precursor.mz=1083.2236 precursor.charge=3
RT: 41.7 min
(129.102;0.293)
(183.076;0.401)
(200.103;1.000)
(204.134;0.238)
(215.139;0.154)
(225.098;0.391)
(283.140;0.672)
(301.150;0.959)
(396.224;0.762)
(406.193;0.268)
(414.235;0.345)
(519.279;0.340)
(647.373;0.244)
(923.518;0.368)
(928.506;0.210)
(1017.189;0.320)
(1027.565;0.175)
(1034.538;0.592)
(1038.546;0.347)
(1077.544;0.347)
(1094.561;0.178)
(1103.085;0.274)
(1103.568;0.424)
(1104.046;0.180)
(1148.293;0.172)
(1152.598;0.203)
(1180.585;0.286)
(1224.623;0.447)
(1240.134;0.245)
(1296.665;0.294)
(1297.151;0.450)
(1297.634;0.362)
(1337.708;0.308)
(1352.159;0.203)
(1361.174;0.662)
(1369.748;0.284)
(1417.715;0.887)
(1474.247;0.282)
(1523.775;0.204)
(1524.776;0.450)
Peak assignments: y(2) +GK at 204.134; y(4) +SD at 406.193; y(5) +L at 519.279; y(6) +K at 647.373; y(8) +YL at 923.518; y(9) +D at 1038.546; y(10) +W at 1224.623; y(11) +L at 1337.708; y(15) 2+ at 928.506; y(17) 2+ +PD at 1034.538; y(19) 2+ +VH at 1152.598; y(22) 2+ +ENC(pam) at 1361.174; y(23) 2+ +I at 1417.715; y(24) 2+ +I at 1474.247; y(25) 2+ +T at 1524.776; b(2) +AQ at 200.103; b(3) +T at 301.150; b(4) +I at 414.235; b(10) at 1180.585; y(1)-H2O at 129.102; y(18)-NH3 2+ at 1094.561; y(22)-H2O 2+ at 1352.159; b(2)-NH3 at 183.076; b(3)-H2O at 283.140; b(4)-H2O at 396.224; precursor-NH3 3+ at 1077.544; TI internal at 215.139
Interpretation: AQTIIENC(pam)VHPDYKNILWDYLKLSDGK
Match confidence: 70%

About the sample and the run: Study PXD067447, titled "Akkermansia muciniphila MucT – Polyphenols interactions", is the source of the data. The sample was sourced from Akkermansia muciniphila ATCC BAA-835. Recorded for this sample: strain: MucT (ATCC BAA-835); material: cells; medium: basal medium; treatment: vehicle control; time: 12 h. The protein sample was treated with trypsin for digestion. Note that the data were acquired on Orbitrap Exploris 480 with HCD fragmentation.